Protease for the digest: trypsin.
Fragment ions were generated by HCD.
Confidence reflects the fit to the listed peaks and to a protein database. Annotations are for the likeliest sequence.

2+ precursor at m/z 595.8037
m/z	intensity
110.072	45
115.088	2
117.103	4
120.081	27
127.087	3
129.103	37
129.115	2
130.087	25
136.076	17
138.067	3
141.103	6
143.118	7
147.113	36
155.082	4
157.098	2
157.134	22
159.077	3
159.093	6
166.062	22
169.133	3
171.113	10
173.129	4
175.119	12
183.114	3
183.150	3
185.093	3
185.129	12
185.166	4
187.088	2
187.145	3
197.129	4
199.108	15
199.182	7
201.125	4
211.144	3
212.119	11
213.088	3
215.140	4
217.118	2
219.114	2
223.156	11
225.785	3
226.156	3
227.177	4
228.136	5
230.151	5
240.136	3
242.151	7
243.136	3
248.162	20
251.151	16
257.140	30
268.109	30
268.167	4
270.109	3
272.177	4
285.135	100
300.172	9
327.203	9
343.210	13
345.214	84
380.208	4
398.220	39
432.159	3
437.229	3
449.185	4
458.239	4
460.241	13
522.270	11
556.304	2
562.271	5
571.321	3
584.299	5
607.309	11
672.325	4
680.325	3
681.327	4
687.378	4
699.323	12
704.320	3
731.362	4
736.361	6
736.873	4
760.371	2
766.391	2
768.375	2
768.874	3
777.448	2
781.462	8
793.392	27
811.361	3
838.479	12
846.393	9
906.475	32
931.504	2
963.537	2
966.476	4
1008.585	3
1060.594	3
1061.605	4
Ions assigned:
110.072	Imm-H
120.081	Imm-F
129.103	y1-18
130.087	y1-17
147.113	y1
159.093	Imm-W
171.113	internal PT-28
185.093	internal DP-28
199.108	internal PT
213.088	internal DP
223.156	internal HL-28
230.151	y2-18
248.162	y2
251.151	internal HL
257.140	a2
272.177	internal LW-28
285.135	b2
300.172	internal LW
327.203	y3-18
345.214	y3
380.208	b3-18
398.220	b3
437.229	internal HLW
449.185	internal WFD
460.241	y4
522.270	y8(2+)
556.304	a4
562.271	internal LWFD
584.299	b4
607.309	y5
731.362	b5
793.392	y6
846.393	b6
906.475	y7
Matches:
* FHLWFDPTK (confident)
Theoretical neutral mass: 1189.5920 Da | Intensity explained: 65% | Residues the ladder does not order: none